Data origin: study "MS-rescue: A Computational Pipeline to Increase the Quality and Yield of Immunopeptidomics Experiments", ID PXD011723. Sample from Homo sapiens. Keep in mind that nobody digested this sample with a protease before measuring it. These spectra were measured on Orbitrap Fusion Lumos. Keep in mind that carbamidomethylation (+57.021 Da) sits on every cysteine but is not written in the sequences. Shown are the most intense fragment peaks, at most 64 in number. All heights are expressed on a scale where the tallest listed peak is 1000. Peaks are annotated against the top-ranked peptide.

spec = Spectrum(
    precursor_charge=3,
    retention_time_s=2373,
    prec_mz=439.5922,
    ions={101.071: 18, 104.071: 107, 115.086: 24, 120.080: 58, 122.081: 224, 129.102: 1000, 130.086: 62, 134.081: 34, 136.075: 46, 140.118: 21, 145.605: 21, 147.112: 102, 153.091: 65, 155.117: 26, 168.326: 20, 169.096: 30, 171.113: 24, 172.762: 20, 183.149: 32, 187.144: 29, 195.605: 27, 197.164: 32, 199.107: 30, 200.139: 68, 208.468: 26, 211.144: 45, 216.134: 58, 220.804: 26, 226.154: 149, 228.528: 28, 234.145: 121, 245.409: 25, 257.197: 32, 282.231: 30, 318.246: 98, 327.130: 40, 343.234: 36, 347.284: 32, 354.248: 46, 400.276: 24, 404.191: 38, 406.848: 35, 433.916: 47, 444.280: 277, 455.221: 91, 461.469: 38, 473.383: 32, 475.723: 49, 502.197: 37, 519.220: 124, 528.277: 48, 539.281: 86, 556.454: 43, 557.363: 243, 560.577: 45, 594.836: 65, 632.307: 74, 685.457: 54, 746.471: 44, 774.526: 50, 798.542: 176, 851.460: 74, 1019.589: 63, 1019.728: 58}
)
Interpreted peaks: 147.112 -> y1+ +K | 234.145 -> y2+ +S | 444.280 -> y4+ +PL | 557.363 -> y5+ +L | 685.457 -> y6+ +K | 343.234 -> y6++ | 798.542 -> y7+ +I | 594.836 -> y10++ +M[Oxidation]QD | 404.191 -> b3+ +KM[Oxidation]Q | 519.220 -> b4+ +D | 632.307 -> b5+ +I | 129.102 -> y1-H2O+ | 130.086 -> y1-NH3+ | 216.134 -> y2-H2O+ | 455.221 -> b4-CH4SO+ | 502.197 -> b4-NH3+ | 433.916 -> p-NH3+++ | 101.071 -> immonium Q
Potential peptides:
- KM[Oxidation]QDIKLPLSK (99%)
Modifications: oxidation on M2
Molecular formula: C58H105N15O17S
Theoretical neutral mass: 1315.7534 Da
Error: +1.1 ppm
Share of listed intensity explained: 54%
Protein: Structural maintenance of chromosomes protein 1A (SMC1A, Q14683)
Protein positions: 934-944
Stretches of unproven order: M2-Q3, P8-L9